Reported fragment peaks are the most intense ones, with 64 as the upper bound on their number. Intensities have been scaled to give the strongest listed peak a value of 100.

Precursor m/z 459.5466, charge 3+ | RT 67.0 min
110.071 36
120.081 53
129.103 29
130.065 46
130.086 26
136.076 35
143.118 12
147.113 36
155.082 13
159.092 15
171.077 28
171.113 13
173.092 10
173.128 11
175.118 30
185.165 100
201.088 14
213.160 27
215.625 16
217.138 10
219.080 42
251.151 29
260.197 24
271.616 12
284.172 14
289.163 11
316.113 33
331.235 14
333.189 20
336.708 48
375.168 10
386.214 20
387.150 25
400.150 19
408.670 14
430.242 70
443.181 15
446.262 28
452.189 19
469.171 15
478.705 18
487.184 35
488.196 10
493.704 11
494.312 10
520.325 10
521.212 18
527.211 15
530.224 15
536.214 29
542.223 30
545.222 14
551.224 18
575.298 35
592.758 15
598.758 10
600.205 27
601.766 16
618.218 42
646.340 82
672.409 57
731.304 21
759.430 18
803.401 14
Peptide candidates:
- LHC(+45.99)SMLAEDAIK	high, 90%
PTMs: methylthio (MMTS) blocking on C3; Formula: C57H97N15O18S3; Error: -8.6 ppm; Cleavages seen: 10 of 11; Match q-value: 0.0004; Protein: Iron-sulfur cluster assembly enzyme ISCU (Iscu, F6T7V8); Taxon: Rattus norvegicus; Measured neutral mass: 1375.618 Da
Annotation: y6 at 646.340, b5 at 618.218, Imm-H at 110.071, y1 at 147.113, b4 at 487.184, y5 at 575.298, int(AED) at 316.113, b2 at 251.151, y1-H2O at 129.103, y4 at 446.262, b5-H2O at 600.205, y1-NH3 at 130.086, int(AEDA) at 387.150, y2 at 260.197, b6 at 731.304, b3 at 400.150, y7 at 759.430, b4-H2O at 469.171, y3 at 331.235

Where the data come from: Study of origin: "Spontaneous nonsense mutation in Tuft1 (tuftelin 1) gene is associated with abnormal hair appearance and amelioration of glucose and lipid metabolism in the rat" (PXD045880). Source species: Rattus norvegicus. Conditions of this sample: strain: BXH6 recombinant inbred; material: liver; genotype: wild type. Digested with trypsin. Recorded with HCD fragmentation (instrument: Orbitrap Exploris 480).